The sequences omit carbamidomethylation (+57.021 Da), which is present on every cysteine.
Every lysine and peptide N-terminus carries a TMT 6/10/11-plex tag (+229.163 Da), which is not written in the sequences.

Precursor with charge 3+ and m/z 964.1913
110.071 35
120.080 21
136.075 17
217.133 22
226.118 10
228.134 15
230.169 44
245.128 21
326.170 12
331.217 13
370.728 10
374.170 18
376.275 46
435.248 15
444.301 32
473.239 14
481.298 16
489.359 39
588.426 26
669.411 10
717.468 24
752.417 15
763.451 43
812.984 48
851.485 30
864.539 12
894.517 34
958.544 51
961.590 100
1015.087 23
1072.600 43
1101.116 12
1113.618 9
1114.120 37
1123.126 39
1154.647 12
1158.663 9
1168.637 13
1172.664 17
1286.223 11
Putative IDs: {"EVFFVPLDYFLHPQVYYQK": "about even"}
Neutral mass: 2889.552 Da
Assignments:
376.275,y1 +K
1154.647,y7
752.417,b4
851.485,b5 +V
331.217,a1
110.071,immonium H
120.080,immonium F
136.075,immonium Y
230.169,cleaved tag

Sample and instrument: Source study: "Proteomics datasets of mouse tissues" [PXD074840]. Species of origin: Mus musculus. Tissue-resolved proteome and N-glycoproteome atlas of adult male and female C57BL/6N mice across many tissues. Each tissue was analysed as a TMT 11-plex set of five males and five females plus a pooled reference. The proteins were cleaved with trypsin. The spectra come from Orbitrap Exploris 240, and fragmentation was by HCD.